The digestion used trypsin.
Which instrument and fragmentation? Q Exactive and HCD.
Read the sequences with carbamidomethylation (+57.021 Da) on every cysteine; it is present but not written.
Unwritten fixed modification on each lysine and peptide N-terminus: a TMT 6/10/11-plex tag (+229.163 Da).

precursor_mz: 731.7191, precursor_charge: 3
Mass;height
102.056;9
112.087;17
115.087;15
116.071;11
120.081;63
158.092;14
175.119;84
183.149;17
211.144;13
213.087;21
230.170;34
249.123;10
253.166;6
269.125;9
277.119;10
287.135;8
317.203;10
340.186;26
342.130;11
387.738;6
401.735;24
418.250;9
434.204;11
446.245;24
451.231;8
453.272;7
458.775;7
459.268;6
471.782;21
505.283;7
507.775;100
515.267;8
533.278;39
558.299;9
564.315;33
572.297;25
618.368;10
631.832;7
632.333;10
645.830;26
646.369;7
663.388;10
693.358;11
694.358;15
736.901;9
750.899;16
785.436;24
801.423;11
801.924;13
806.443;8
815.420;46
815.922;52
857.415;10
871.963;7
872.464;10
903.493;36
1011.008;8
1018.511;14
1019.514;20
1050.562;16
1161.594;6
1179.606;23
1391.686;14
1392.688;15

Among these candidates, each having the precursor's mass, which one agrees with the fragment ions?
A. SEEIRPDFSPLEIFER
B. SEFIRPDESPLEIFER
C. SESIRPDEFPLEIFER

C, peptide SESIRPDEFPLEIFER.

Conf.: 99%
Annotation: E immonium (102.056); R-NH3 immonium (112.087); F immonium (120.081); y1-NH3 (158.092); y1 (175.119); internal-PL-CO (183.149); internal-PL (211.144); internal-PD (213.087); tag ion (230.170); internal-EF-CO (249.123); internal-EF (277.119); y2-NH3 (287.135); b1 (317.203); internal-PLE (340.186); internal-PDE (342.130); b5(2+) (401.735); a2 (418.250); y3-NH3 (434.204); b2 (446.245); y3 (451.231); internal-PLEI (453.272); a3 (505.283); b7(2+) (507.775); b3-H2O (515.267); b3 (533.278); y4 (564.315); b8(2+) (572.297); b9(2+) (645.830); y5 (693.358); b10(2+) (694.358); b11(2+) (750.899); b5-NH3 (785.436); y6 (806.443); b12(2+) (815.420); b12(2+)+i (815.922); b13(2+) (871.963); b13(2+)+i (872.464); y7 (903.493); y8 (1050.562); y9-H2O (1161.594); y9 (1179.606); y11 (1391.686); y11+i (1392.688)